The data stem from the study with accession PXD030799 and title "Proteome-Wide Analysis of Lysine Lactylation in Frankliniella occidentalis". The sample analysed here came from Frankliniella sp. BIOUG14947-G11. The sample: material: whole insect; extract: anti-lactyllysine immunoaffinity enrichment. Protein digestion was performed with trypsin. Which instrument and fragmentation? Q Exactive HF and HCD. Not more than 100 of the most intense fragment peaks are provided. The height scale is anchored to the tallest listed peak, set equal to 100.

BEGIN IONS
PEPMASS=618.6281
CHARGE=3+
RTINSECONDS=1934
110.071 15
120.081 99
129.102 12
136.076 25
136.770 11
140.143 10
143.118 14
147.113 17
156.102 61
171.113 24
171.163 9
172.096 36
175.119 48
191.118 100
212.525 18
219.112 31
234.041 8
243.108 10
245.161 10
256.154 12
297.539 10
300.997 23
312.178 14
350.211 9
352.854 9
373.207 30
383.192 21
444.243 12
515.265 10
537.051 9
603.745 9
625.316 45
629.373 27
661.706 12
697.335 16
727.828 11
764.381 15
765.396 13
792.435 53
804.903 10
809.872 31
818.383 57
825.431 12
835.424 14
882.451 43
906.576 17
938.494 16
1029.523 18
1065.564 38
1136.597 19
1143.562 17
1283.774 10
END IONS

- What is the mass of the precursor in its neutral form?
  Using (m/z − 1.00728) × 3, the mass is 1852.862 Da.

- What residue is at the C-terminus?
  Arginine [R].

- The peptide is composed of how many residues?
  It has 17 residues.

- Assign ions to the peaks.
  175.119: y1; 312.178: y2; 625.316: y6; 825.431: y7; 882.451: y8; 1029.523: y9; 515.265: y9^2; 1143.562: y10; 697.335: y12^2; 818.383: y15^2; 219.112: b2; 809.872: y15-17^2; 727.828: b14-17^2; 191.118: a2; 243.108: int GGQ; 110.071: immonium H; 120.081: immonium F; 136.076: immonium Y

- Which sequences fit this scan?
  AFGGQSYNFGK(+72.02)GGQAHR
Assignment confidence: fairly confident
Other contenders: none

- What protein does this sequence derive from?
  Succinate dehydrogenase [ubiquinone] flavoprotein subunit, mitochondrial (LOC113214732, A0A6J1T8T5, Frankliniella occidentalis), residues 170 to 186.